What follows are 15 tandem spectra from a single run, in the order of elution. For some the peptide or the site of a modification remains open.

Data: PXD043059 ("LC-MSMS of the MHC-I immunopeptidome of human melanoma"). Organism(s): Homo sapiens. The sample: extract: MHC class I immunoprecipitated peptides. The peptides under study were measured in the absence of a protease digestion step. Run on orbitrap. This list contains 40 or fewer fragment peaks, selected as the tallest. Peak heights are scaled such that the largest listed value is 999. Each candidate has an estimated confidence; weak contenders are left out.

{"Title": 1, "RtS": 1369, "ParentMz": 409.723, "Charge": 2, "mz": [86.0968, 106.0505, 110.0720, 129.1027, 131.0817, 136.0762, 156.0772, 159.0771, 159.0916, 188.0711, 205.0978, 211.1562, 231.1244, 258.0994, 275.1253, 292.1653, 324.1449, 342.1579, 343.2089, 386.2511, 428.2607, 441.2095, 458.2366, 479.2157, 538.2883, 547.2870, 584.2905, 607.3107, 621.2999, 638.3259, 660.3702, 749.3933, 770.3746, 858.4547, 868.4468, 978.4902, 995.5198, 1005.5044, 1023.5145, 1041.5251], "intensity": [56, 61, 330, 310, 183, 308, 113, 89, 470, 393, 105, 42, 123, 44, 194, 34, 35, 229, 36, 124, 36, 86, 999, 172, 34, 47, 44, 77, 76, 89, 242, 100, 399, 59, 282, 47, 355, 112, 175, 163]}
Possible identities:
* SALRPSTS: 75%
Fragment ions:
  106.05 y1
  547.29 y5
  660.37 y6
  159.08 b2
  428.26 b4
  131.08 a2
  86.10 immonium L/I
Probable second peptide in the scan: RVSDYKHHW/3 at m/z 409.87, with y1 205.10, y2 342.16, b3 343.21, b4 458.24, y3 479.22, y4 607.31, b5 621.30, b6 749.39, y5 770.37, b8 1023.51

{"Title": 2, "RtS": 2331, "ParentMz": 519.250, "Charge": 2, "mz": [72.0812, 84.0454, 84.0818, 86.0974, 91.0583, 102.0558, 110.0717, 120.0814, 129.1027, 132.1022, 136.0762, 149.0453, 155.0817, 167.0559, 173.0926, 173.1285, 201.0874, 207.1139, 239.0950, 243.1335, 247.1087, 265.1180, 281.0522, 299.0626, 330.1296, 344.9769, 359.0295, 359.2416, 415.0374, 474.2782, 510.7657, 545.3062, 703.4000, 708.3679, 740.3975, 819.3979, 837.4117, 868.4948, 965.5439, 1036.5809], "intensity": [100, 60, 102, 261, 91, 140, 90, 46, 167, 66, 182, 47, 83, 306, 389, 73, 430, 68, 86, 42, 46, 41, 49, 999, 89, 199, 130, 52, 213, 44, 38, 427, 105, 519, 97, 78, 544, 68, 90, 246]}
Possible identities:
* AEEYGERAI: 95%
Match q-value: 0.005
Fragment ions:
  132.10 y1
  359.24 y3
  545.31 y5
  708.37 y6
  837.41 y7
  201.09 b2
  330.13 b3
  819.40 y7-H2O
  173.09 a2
  84.05 immonium E-H2O
  86.10 immonium L/I
  102.06 immonium E
  136.08 immonium Y

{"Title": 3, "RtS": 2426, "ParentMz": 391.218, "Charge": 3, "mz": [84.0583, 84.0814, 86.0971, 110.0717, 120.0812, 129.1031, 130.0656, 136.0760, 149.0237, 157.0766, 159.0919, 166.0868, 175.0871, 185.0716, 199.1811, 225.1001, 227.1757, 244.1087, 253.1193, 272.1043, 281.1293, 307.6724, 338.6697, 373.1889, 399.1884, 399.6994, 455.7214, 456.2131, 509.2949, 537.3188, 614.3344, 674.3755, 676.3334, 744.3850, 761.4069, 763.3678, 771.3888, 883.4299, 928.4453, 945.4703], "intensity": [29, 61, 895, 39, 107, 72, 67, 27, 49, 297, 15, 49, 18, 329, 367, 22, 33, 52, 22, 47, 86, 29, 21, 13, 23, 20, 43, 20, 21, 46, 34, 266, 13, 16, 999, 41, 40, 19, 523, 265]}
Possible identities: no confident match

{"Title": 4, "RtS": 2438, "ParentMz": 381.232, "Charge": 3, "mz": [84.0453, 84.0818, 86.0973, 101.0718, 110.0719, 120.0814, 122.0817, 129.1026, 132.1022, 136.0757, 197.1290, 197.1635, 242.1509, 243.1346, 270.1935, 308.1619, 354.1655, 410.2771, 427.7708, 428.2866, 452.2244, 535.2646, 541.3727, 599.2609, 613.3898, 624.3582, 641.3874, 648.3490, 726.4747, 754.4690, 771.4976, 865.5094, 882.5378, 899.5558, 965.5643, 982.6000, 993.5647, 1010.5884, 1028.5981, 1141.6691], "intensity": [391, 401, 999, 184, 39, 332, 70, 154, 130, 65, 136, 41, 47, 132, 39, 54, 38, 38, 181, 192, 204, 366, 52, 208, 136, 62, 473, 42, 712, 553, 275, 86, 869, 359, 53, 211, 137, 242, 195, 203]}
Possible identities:
* RRISQIQQL: 90%
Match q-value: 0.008
Fragment ions:
  132.10 y1
  641.39 b5
  754.47 b6
  882.54 b7
  1010.59 b8
  242.15 y2-H2O
  243.13 y2-NH3
  624.36 b5-NH3
  865.51 b7-NH3
  993.56 b8-NH3
  613.39 a5
  726.47 a6
  982.60 a8
  270.19 int(RI)
  84.05 immonium Q-NH3
  86.10 immonium L/I
  101.07 immonium Q

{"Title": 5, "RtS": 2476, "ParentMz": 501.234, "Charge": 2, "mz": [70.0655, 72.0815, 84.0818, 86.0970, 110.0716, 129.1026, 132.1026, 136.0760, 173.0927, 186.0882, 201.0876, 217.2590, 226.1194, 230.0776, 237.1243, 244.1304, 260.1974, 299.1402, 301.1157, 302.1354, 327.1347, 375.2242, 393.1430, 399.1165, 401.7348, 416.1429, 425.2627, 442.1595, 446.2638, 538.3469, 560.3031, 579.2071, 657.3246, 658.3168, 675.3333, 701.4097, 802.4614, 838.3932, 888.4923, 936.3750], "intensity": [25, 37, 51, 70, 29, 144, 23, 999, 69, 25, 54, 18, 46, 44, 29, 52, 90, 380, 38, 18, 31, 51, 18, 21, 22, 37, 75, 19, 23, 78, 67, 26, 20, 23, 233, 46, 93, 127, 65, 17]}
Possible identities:
* YYDNADKL: 99%
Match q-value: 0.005
Fragment ions:
  132.10 y1
  260.20 y2
  375.22 y3
  446.26 y4
  560.30 y5
  675.33 y6
  838.39 y7
  327.13 b2
  442.16 b3
  657.32 y6-H2O
  658.32 y6-NH3
  299.14 a2
  186.09 int(NA)
  230.08 int(DN)
  244.13 int(DK)
  301.12 int(DNA)
  393.14 int(YDN)
  416.14 int(DNAD)
  84.08 immonium K-NH3
  86.10 immonium L/I
  136.08 immonium Y
Probable second peptide in the scan: AETYLHRI/2 at m/z 501.77, with b2 201.09, b3 302.14, y3 425.26, y4 538.35, y5 701.41, y6 802.46

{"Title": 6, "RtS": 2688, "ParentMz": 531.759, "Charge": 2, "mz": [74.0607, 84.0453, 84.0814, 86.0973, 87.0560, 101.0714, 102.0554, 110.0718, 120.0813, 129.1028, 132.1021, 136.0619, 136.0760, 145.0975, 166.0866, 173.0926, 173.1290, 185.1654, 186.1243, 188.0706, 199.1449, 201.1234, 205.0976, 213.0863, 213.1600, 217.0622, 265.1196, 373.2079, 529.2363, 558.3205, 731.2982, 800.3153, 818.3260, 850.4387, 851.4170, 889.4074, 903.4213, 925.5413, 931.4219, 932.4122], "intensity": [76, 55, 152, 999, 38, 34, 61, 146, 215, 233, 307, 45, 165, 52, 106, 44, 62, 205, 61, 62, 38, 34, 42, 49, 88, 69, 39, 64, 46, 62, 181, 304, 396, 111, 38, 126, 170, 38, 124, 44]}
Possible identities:
* RENESDSLI: 80%
Fragment ions:
  132.10 y1
  529.24 b4
  265.12 b4 2+
  731.30 b6
  818.33 b7
  931.42 b8
  800.32 b7-H2O
  903.42 a8
  173.13 int(SL-CO)
  201.12 int(SL)
  84.05 immonium E-H2O
  86.10 immonium L/I
  87.06 immonium N
  102.06 immonium E

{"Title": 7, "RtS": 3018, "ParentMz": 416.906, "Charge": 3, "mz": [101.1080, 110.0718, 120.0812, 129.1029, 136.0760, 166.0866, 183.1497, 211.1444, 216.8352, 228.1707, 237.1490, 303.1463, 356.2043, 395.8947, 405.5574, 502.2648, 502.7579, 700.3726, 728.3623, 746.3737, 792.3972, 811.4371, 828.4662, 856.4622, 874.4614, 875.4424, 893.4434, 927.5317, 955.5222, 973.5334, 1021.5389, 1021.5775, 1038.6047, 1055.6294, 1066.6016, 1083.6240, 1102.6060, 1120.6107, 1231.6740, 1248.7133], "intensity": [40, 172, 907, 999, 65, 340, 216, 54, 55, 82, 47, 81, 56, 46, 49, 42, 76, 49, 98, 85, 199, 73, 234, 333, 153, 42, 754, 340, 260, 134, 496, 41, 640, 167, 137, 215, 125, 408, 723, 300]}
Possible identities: no confident match

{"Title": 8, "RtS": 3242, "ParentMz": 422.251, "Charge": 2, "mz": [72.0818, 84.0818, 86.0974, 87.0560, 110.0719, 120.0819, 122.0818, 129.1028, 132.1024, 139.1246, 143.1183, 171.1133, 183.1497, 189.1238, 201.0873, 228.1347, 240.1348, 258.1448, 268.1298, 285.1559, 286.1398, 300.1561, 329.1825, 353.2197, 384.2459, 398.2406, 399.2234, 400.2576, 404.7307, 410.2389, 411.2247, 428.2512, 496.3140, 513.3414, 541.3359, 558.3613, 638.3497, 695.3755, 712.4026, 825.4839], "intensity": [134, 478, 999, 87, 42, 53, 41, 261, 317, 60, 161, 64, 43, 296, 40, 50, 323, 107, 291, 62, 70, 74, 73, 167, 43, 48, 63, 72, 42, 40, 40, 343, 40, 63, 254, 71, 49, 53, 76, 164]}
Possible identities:
* KEAVLNGL: 95%
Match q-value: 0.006
Fragment ions:
  132.10 y1
  189.12 y2
  258.14 b2
  329.18 b3
  428.25 b4
  541.34 b5
  712.40 b7
  171.11 y2-H2O
  285.16 y3-H2O
  286.14 y3-NH3
  398.24 y4-H2O
  399.22 y4-NH3
  240.13 b2-H2O
  410.24 b4-H2O
  411.22 b4-NH3
  638.35 b6-NH3
  695.38 b7-NH3
  400.26 a4
  513.34 a5
  201.09 int(EA)
  228.13 int(LN)
  300.16 int(EAV)
  72.08 immonium V
  84.08 immonium K-NH3
  86.10 immonium L/I
  87.06 immonium N

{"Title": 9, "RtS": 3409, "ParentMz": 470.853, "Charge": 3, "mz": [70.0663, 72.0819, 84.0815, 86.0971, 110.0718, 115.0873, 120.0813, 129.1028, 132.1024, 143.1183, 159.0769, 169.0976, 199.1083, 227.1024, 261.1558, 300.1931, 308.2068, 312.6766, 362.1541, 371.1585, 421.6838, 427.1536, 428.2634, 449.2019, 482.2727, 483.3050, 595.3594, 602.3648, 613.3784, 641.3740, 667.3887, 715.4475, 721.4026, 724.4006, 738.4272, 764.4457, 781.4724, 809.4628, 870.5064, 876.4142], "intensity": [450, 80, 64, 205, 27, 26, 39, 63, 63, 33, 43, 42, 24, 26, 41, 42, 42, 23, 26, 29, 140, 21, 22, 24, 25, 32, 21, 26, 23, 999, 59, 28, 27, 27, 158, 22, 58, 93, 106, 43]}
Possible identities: none found

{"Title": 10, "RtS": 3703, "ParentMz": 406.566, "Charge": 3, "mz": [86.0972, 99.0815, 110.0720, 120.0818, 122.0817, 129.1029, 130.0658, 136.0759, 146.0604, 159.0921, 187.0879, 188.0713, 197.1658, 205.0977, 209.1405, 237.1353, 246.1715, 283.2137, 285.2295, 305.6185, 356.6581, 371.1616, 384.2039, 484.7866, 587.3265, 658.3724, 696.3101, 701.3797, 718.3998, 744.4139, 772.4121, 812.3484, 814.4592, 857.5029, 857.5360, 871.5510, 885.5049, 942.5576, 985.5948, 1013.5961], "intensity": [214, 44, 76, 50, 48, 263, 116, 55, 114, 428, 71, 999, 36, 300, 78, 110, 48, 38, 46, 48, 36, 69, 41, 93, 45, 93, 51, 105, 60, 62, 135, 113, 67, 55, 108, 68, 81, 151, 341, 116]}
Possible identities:
* KLNPRYLGAW: 60%
Fragment ions:
  205.10 y1
  942.56 b8
  1013.60 b9
  187.09 y1-H2O
  985.59 a9
  587.33 int(PRYLG)
  86.10 immonium L/I
  136.08 immonium Y
  159.09 immonium W

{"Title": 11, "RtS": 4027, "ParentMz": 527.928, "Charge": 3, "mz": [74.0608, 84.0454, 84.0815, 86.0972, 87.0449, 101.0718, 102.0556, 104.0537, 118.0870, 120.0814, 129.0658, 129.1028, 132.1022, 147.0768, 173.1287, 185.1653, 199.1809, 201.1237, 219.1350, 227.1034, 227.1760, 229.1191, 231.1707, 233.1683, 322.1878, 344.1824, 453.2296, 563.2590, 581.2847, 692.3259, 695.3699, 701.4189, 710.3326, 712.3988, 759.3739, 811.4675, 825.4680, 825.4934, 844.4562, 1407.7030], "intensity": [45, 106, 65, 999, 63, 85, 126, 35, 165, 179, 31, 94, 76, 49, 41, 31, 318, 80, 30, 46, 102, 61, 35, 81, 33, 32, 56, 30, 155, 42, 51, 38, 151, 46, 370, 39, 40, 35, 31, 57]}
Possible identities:
* SSLRAEDIEQMRF: 98%
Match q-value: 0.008
Fragment ions:
  322.19 y2
  453.23 y3
  581.28 y4
  710.33 y5
  1407.70 y11
  759.37 b7
  692.33 y5-H2O
  147.08 a2
  173.13 int(SL-CO)
  201.12 int(SL)
  229.12 int(DI)
  84.05 immonium E-H2O
  86.10 immonium L/I
  101.07 immonium Q
  102.06 immonium E
  104.05 immonium M
  120.08 immonium F

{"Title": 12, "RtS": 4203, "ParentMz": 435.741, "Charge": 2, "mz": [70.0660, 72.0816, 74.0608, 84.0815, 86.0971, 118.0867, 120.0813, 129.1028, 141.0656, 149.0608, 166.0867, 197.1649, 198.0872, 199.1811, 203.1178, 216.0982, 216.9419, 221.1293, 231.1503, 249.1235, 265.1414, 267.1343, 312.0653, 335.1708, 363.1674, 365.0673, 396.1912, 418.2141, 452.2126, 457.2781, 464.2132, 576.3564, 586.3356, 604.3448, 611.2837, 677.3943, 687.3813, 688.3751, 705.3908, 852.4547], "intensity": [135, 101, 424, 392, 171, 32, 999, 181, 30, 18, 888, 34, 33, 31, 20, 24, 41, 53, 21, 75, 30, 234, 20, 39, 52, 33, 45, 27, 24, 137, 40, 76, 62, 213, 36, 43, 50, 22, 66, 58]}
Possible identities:
* KLGSAFTF: 80%
Fragment ions:
  166.09 y1
  267.13 y2
  457.28 b5
  604.34 b6
  705.39 b7
  249.12 y2-H2O
  396.19 y3-H2O
  611.28 y6-H2O
  586.34 b6-H2O
  687.38 b7-H2O
  688.38 b7-NH3
  677.39 a7
  198.09 int(GSA-H2O)
  216.10 int(GSA)
  363.17 int(GSAF)
  74.06 immonium T
  84.08 immonium K-NH3
  86.10 immonium L/I
  120.08 immonium F

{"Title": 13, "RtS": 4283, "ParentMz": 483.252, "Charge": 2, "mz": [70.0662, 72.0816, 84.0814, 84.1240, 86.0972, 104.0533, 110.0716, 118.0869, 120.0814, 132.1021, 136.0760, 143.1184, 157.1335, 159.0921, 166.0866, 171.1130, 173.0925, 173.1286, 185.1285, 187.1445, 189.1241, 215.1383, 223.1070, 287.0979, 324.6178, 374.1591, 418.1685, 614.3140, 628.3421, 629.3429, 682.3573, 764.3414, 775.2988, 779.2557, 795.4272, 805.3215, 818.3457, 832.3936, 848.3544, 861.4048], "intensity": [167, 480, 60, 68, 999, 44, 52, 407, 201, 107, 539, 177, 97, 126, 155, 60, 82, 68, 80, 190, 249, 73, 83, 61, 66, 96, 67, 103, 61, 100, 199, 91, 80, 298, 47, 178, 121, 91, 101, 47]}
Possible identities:
* TLDGNLYAV: 75%
Fragment ions:
  118.09 y1
  189.12 y2
  215.14 b2
  614.31 b6
  171.11 y2-H2O
  187.14 a2
  287.10 int(DGN)
  72.08 immonium V
  86.10 immonium L/I
  136.08 immonium Y

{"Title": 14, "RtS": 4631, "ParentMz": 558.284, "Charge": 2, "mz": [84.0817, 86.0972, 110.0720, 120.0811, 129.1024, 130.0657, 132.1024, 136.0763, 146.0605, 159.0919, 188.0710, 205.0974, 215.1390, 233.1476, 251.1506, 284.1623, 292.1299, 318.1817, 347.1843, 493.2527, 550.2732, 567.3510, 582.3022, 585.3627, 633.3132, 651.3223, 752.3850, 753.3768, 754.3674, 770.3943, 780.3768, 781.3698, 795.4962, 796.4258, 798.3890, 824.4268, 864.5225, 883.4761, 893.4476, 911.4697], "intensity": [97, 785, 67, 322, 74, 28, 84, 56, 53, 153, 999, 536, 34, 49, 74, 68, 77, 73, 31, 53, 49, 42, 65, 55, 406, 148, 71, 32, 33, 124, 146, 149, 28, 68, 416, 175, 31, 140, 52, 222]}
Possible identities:
* HLNQGTFIW: 95%
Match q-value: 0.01
Fragment ions:
  205.10 y1
  318.18 y2
  251.15 b2
  493.25 b4
  550.27 b5
  651.32 b6
  798.39 b7
  911.47 b8
  347.18 b3-H2O
  633.31 b6-H2O
  780.38 b7-H2O
  781.37 b7-NH3
  770.39 a7
  883.48 a8
  86.10 immonium L/I
  110.07 immonium H
  120.08 immonium F
  159.09 immonium W

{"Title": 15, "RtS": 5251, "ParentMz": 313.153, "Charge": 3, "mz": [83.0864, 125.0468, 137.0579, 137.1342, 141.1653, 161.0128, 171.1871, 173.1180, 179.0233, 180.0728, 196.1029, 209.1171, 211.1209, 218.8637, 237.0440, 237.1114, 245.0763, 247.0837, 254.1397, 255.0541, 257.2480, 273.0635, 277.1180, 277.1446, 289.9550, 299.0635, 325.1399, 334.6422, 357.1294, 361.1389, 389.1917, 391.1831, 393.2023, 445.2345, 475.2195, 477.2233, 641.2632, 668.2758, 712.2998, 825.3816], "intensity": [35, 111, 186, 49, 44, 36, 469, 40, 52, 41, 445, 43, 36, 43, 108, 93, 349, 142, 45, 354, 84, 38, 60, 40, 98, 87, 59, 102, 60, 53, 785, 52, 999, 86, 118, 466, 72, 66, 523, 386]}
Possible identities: no peptide assigned